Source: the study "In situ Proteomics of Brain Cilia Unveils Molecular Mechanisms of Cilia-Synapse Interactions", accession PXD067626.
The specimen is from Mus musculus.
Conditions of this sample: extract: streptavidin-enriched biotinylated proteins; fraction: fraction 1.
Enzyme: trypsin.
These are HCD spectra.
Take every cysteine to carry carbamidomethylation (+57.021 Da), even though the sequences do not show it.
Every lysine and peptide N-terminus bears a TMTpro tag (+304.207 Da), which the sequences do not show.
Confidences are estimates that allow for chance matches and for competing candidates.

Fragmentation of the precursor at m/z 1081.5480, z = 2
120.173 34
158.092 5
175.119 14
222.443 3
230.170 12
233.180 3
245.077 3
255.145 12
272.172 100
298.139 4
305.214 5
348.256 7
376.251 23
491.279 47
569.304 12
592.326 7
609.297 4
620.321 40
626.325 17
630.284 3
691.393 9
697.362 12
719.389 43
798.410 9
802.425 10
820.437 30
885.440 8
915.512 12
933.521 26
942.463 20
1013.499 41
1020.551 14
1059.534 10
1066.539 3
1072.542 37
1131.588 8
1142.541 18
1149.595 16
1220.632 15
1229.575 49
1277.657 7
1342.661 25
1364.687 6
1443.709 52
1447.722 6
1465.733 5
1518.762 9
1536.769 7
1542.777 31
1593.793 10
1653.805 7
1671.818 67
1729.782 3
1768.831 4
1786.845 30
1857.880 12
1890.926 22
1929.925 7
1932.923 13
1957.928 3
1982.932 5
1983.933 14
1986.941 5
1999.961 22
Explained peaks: 175.119 -> y1 +R, 272.172 -> y2 +P, 569.304 -> y5 +PAE, 626.325 -> y6 +G, 697.362 -> y7 +A, 798.410 -> y8 +T, 885.440 -> y9 +S, 942.463 -> y10 +G, 1013.499 -> y11 +A, 1142.541 -> y12 +E, 1229.575 -> y13 +S, 1342.661 -> y14 +L, 1443.709 -> y15 +T, 1542.777 -> y16 +V, 1671.818 -> y17 +E, 1786.845 -> y18 +D, 376.251 -> b1 +A, 491.279 -> b2 +D, 620.321 -> b3 +E, 719.389 -> b4 +V, 820.437 -> b5 +T, 933.521 -> b6 +L, 1020.551 -> b7 +S, 1149.595 -> b8 +E, 1220.632 -> b9 +A, 1277.657 -> b10 +G, 1364.687 -> b11 +S, 1465.733 -> b12 +T, 1536.769 -> b13 +A, 1593.793 -> b14 +G, 1890.926 -> b17 +PAE, 158.092 -> y1-NH3, 255.145 -> y2-NH3, 609.297 -> y6-NH3, 1653.805 -> y17-H2O, 1768.831 -> y18-H2O, 802.425 -> b5-H2O, 915.512 -> b6-H2O, 1131.588 -> b8-H2O, 1447.722 -> b12-H2O, 1518.762 -> b13-H2O, 348.256 -> a1, 592.326 -> a3, 691.393 -> a4, 1072.542 -> p-H2O(2+), 245.077 -> internal DE, 298.139 -> internal PAE, 305.214 -> tag ion
Matches:
1) ADEVTLSEAGSTAGPAEPR (confident, 99%)
Mods: only the fixed ones; Monoisotopic mass: 2161.0823 Da; Precursor error: -0.4 ppm; Bond coverage: 16 of 18; Taxon: Mus musculus; Order not shown by the fragments: P15-E17